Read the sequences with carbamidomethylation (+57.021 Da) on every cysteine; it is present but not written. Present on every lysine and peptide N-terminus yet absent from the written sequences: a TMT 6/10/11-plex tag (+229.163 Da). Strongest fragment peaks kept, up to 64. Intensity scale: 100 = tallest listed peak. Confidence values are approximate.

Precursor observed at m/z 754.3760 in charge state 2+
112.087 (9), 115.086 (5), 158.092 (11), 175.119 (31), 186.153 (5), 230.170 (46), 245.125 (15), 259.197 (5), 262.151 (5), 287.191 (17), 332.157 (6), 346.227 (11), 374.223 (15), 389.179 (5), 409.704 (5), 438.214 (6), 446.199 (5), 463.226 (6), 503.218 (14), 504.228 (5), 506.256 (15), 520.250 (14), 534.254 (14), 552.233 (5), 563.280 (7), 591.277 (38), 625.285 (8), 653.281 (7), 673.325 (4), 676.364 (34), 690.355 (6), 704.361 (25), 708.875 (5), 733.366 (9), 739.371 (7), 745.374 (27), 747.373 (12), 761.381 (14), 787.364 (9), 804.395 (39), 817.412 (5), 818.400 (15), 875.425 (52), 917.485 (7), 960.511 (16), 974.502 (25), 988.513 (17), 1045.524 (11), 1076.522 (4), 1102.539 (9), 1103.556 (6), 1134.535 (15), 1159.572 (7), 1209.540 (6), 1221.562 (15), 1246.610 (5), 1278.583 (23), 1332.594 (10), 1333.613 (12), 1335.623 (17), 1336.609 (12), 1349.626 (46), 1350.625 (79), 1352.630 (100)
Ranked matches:
1) GSCGIGGGIGGGSSR [0.99]
Mods: only the fixed ones | Chemical formula: C56[13C]4H103N20[15N]O22S | Mass error: -2.5 ppm | Matched intensity: 63% | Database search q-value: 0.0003 | Precursor neutral mass: 1506.737 Da
Peaks accounted for:
mz,ion
875.425,b8
230.170,tag ion
804.395,y10
591.277,b4
676.364,a5
175.119,y1
745.374,parent-H2O++
704.361,b5
974.502,y12
287.191,b1
988.513,b9
960.511,a9
374.223,b2
818.400,b7
245.125,y2-NH3
1221.562,y14
1134.535,y13
506.256,a3
520.250,y6
534.254,b3
761.381,b6
503.218,y6-NH3
747.373,y9
1045.524,b10
158.092,y1-NH3
346.227,a2
787.364,y10-NH3
112.087,R-NH3 immonium
1102.539,b11
1159.572,b12
917.485,y11
563.280,a4
690.355,y8
463.226,y5
332.157,y3-NH3
262.151,y2
259.197,a1
389.179,y4-NH3
446.199,y5-NH3
1246.610,b13
673.325,y8-NH3

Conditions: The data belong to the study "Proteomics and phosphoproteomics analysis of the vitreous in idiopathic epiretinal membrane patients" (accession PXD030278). The sample is from Homo sapiens. Sample details: material: vitreous humor. The proteins underwent trypsin digestion. MS instrument: Orbitrap Exploris 480 | fragmentation: HCD.